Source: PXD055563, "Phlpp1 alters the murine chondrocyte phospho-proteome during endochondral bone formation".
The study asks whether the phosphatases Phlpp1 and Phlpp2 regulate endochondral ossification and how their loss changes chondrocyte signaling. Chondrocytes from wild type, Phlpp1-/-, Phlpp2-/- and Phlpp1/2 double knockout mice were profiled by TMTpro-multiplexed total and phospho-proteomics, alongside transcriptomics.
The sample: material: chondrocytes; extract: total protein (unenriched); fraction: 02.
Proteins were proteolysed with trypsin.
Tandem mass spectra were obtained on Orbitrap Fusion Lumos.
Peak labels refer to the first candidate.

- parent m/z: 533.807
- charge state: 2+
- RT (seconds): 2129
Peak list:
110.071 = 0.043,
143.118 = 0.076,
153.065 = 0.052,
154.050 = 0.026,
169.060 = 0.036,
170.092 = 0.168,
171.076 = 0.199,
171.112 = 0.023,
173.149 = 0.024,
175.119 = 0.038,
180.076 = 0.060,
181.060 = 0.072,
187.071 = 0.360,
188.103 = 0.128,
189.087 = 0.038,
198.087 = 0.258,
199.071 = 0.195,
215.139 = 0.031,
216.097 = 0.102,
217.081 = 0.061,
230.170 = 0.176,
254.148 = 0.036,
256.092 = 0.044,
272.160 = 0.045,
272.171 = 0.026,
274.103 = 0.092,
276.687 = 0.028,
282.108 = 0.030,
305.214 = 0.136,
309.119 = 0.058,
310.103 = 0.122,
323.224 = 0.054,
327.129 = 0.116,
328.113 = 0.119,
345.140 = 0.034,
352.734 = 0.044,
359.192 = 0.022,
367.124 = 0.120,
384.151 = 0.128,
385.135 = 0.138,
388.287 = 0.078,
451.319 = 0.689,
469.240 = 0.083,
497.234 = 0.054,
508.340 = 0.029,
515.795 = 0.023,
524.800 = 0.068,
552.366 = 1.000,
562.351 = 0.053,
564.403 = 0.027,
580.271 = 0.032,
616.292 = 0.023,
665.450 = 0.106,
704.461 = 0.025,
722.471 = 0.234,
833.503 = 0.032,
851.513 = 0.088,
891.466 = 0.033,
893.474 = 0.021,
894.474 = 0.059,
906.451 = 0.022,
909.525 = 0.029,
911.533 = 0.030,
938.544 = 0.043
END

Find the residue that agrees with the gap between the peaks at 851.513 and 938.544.
With a residue mass of 87.032, serine (S) matches the gap of 87.031.

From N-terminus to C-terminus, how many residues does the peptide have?
A total of 7 residues.

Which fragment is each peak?
451.319 is y1 +K[TMTpro]; 552.366 is y2 +T; 665.450 is y3 +L; 722.471 is y4 +G; 851.513 is y5 +E; 938.544 is y6 +S; 216.097 is b2 +QS; 345.140 is b3 +E; 616.292 is b6 +GLT; 704.461 is y4-H2O; 352.734 is y4-H2O(2+); 833.503 is y5-H2O; 198.087 is b2-H2O; 199.071 is b2-NH3; 327.129 is b3-H2O; 328.113 is b3-NH3; 384.151 is b4-H2O; 385.135 is b4-NH3; 497.234 is b5-H2O; 188.103 is a2; 524.800 is prec-H2O(2+); 143.118 is GL-CO internal; 169.060 is EG-H2O internal; 171.112 is GL internal; 187.071 is EG internal; 189.087 is SE-CO internal; 215.139 is LT internal; 217.081 is SE internal; 254.148 is GLT-H2O internal; 256.092 is SEG-H2O internal; 272.160 is GLT internal; 274.103 is SEG internal; 305.214 is whole tag

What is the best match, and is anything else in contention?
1. QSEGLTK[TMTpro] (prob. 0.99)